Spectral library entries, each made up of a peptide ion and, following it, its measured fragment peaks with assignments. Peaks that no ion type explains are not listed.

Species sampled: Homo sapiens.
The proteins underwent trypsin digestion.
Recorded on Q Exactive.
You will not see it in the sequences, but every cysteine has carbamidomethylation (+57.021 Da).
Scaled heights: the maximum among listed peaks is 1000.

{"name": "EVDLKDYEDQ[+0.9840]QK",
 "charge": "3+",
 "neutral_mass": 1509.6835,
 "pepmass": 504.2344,
 "ms2": [[129.10, 98, "y1-18"], [136.08, 48, "imm(Y)"], [201.12, 114, "a2"], [258.14, 75, "y2-17"], [275.17, 46, "y2"], [386.20, 94, "y3-18"], [472.24, 88, "internal DLKD"], [518.73, 50, "y8-18^2"], [519.24, 329, "y4"], [527.74, 189, "y8^2"], [584.28, 91, "y9^2"], [630.27, 104, "y5-18"], [641.79, 177, "y10^2"], [648.28, 187, "y5"], [682.34, 428, "b6-18"], [811.35, 311, "y6"], [845.40, 177, "b7-18"], [908.36, 264, "y7-18"], [926.37, 1000, "y7"], [1036.45, 48, "y8-18"], [1054.47, 281, "y8"]]}
Estimated confidence: fairly high
Lower-ranked matches: EVDLKDYEDQQ[+0.9840]K (very low)